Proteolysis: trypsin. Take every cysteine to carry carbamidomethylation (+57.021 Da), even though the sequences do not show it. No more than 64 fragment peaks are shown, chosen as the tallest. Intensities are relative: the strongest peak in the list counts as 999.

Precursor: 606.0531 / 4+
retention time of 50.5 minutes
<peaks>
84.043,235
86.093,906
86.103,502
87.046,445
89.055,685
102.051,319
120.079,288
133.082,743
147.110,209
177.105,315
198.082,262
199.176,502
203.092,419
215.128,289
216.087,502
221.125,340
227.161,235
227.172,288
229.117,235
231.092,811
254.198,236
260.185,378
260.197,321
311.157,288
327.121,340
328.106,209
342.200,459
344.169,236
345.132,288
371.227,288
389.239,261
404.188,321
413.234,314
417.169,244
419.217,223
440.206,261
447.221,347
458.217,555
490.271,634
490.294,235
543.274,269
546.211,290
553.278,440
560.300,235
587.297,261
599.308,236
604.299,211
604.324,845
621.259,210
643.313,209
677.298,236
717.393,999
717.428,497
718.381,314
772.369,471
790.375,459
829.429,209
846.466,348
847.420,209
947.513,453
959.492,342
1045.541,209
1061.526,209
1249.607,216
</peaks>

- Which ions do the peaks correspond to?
  y1 at 147.110 | y2 at 260.197 | y3 at 389.239 | y4 at 490.294 | y5 at 604.324 | y6 at 717.428 | y7 at 846.466 | y8 at 947.513 | b2 at 227.172 | b3 at 342.200 | b4 at 413.234 | b5 at 560.300 | y3-H2O at 371.227 | y5-NH3 at 587.297 | y7-NH3 at 829.429 | LDAF internal at 447.221 | E-H2O immonium at 84.043 | F immonium at 120.079

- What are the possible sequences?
  ILDAFTELNTELNTELNTELK
Certainty: almost certain, 99%